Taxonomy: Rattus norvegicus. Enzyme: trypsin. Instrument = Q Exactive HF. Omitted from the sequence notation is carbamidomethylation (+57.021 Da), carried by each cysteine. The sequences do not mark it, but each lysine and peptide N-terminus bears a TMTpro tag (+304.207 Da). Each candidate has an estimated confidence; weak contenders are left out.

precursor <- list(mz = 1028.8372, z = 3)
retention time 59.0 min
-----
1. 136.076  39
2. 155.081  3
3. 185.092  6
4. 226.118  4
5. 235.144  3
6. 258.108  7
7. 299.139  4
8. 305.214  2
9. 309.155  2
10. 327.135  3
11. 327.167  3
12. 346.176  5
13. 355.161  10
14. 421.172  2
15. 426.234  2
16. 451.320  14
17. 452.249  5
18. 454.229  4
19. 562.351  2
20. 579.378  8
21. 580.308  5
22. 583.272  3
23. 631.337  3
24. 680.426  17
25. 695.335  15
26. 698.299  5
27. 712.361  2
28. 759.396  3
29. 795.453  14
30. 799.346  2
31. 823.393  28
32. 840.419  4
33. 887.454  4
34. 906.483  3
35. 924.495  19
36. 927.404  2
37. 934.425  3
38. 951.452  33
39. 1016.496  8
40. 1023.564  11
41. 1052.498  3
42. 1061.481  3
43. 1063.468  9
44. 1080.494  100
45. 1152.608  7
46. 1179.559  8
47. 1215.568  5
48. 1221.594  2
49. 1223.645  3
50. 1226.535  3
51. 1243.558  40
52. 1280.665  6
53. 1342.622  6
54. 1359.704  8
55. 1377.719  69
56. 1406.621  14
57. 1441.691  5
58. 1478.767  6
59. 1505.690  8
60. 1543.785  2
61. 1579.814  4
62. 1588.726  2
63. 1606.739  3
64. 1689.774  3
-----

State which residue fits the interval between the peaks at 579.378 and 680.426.
The residue matching the gap of 101.048 is threonine (T), residue mass 101.048.

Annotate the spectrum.
451.32 y(1) +K, 579.38 y(2) +Q, 680.43 y(3) +T, 795.45 y(4) +D, 924.50 y(5) +E, 1023.56 y(6) +V, 1152.61 y(7) +E, 1223.65 y(8) +A, 1280.67 y(9) +G, 1377.72 y(10) +P, 1478.77 y(11) +T, 1579.81 y(12) +T, 452.25 b(1) +M(ox), 580.31 b(2) +Q, 695.34 b(3) +D, 823.39 b(4) +Q, 951.45 b(5) +Q, 1080.49 b(6) +E, 1243.56 b(7) +Y, 1406.62 b(8) +Y, 1505.69 b(9) +V, 1606.74 b(10) +T, 562.35 y(2)-NH3, 906.48 y(5)-H2O, 1359.70 y(10)-H2O, 631.34 b(3)-CH4SO, 759.40 b(4)-CH4SO, 887.45 b(5)-CH4SO, 934.43 b(5)-NH3, 1016.50 b(6)-CH4SO, 1063.47 b(6)-NH3, 1179.56 b(7)-CH4SO, 1226.54 b(7)-NH3, 1342.62 b(8)-CH4SO, 1441.69 b(9)-CH4SO, 1588.73 b(10)-H2O, 1689.77 b(11)-H2O, 1052.50 a(6), 1215.57 a(7), 155.08 internal-PG, 226.12 internal-PGA, 258.11 internal-QE, 299.14 internal-YY-CO, 327.14 internal-YY, 327.17 internal-TPGA, 355.16 internal-PGAE, 421.17 internal-QEY, 454.23 internal-PGAEV, 583.27 internal-PGAEVE, 136.08 imm(Y), 305.21 cleaved tag

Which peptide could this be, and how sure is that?
M(ox)QDQQEYYVTTPGAEVEDTQK, probability 99%

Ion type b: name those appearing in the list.
b1, b2, b3, b4, b5, b6, b7, b8, b9 and b10.

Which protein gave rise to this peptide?
Ankyrin 2 (Ank2, F1M5N3), residues 3710 to 3730 (other genes whose proteins hold it: 1).

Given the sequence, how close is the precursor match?
Expected m/z 1028.8370; deviation +0.2 ppm.